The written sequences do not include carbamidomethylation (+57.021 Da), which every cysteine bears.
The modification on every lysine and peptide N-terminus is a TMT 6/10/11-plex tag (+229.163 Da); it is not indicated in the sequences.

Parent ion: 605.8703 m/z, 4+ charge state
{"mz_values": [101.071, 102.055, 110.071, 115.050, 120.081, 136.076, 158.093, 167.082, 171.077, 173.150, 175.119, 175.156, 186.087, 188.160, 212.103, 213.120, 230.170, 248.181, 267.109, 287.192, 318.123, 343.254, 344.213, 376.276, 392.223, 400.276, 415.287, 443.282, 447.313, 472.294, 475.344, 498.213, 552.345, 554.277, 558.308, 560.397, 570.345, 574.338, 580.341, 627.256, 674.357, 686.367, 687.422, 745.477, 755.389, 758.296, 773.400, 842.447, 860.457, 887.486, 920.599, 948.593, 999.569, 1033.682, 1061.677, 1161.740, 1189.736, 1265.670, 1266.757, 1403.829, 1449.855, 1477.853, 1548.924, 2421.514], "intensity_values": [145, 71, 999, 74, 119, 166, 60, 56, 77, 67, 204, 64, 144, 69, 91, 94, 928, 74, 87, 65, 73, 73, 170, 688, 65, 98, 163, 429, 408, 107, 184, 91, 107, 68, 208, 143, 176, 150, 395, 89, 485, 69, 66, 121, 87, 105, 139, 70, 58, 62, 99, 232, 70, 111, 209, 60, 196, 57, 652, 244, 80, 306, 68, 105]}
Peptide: GGVHLTKDPNVVGQLAK
Estimated confidence: 99%
Modified residues: only the fixed ones
Calculated mass: 2419.4520 Da
Precursor error: +0.1 ppm
Intensity explained: 57%
Bonds covered: 10 of 16
Protein's organism: Homo sapiens
Assignments: y1 (376.28), y2 (447.31), y3 (560.40), y5 (745.48), b1 (287.19), b2 (344.21), b3 (443.28), b4 (580.34), b8 (1266.76), b10 (1477.85), a3 (415.29), a4 (552.35), a10 (1449.86), int. GQ-28 (158.09), int. GQ (186.09), int. PN (212.10), int. KDP (570.35), int. TKD (574.34), int. LTKD (687.42), immonium Q (101.07), immonium H (110.07), intact tag (230.17)

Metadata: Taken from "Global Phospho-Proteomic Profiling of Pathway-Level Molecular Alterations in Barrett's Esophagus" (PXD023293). The sample analysed here came from Homo sapiens. Sample details: material: esophageal biopsy; multiplexed: Barrett's esophagus, paired adjacent normal and non-Barrett's control biopsies. Enzymatic digestion was performed using trypsin. MS instrument: Q Exactive HF-X. Processing: isotope clusters collapsed and converted to charge 1; other peaks left as measured.